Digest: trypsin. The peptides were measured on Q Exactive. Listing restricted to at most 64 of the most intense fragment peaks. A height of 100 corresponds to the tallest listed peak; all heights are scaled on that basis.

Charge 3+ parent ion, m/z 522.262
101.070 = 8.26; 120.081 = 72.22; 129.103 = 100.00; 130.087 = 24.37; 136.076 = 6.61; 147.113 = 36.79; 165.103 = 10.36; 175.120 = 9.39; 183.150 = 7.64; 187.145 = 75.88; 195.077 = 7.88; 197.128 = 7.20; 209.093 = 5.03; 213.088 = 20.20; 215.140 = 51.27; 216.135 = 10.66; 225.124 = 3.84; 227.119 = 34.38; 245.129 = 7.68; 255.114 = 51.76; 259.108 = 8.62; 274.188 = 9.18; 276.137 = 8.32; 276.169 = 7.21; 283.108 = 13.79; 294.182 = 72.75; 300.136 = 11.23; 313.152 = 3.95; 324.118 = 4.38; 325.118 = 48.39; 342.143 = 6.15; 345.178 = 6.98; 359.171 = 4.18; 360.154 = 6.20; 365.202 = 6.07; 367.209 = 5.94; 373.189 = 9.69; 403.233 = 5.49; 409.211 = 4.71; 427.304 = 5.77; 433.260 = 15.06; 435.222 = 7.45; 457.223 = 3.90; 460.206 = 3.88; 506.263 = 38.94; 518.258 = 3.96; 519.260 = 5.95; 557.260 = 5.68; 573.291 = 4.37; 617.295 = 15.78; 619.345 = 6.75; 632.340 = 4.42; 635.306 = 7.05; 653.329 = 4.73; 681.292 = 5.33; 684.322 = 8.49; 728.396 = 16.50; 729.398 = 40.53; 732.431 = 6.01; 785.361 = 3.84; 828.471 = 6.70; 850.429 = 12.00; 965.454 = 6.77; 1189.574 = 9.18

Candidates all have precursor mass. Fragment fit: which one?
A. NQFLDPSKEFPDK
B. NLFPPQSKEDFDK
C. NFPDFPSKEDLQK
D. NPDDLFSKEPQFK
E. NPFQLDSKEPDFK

Best fit: E

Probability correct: 99%
Peaks accounted for: 129.103: y1-18 | 294.182: y2 | 120.081: immonium F | 506.263: y4 | 147.113: y1 | 130.087: y1-17 | 617.295: y5-18 | 850.429: y7 | 373.189: int PFQ | 1189.574: y10-17 | 101.070: immonium Q | 195.077: b2-17 | 635.306: y5 | 345.178: int SKE | 965.454: y8 | 360.154: int PDF | 342.143: b3-17 | 409.211: y3 | 359.171: b3 | 457.223: b8-17(2+) | 460.206: int DSKE